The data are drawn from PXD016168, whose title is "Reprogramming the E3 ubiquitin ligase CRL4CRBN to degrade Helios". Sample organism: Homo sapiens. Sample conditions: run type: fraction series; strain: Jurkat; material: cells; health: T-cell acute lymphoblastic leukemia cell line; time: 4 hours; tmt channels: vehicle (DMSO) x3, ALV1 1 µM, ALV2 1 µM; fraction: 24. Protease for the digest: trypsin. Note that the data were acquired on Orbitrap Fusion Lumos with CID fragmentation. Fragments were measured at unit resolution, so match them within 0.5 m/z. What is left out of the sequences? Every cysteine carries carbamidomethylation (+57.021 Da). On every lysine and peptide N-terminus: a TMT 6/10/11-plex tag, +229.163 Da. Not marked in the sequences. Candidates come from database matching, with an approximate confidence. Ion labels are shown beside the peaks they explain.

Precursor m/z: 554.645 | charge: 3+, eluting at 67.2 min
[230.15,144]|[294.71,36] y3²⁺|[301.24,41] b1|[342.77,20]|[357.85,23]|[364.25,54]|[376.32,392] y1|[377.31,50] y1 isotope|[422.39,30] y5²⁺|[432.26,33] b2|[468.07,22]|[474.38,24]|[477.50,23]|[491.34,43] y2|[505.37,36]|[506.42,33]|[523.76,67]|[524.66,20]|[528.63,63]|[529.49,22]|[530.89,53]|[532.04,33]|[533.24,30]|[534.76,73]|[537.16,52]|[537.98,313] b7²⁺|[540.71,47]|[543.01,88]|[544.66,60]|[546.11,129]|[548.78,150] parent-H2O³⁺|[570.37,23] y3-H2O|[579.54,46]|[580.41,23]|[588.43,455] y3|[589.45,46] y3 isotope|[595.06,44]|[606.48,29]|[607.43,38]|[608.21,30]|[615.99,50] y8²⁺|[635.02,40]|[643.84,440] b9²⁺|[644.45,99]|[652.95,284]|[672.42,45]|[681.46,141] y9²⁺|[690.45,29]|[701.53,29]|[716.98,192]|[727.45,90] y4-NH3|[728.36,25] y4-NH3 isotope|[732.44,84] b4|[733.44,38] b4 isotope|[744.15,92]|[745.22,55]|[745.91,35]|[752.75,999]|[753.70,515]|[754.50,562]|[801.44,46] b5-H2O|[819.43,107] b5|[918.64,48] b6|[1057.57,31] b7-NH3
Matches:
1. AMNWSVRPDK [99%]
Modified residues: only the fixed ones; Elemental formula: C68[13C]8H122N18[15N]2O19S; Bonds covered: 8 of 9; From protein: DDB1- and CUL4-associated factor 7 (DCAF7, P61962); Residues: 21-30; Species: Homo sapiens; Neutral mass: 1660.913 Da; Peptide ends: one end was not made by the enzyme; Residues whose order the peaks leave open: N3-W4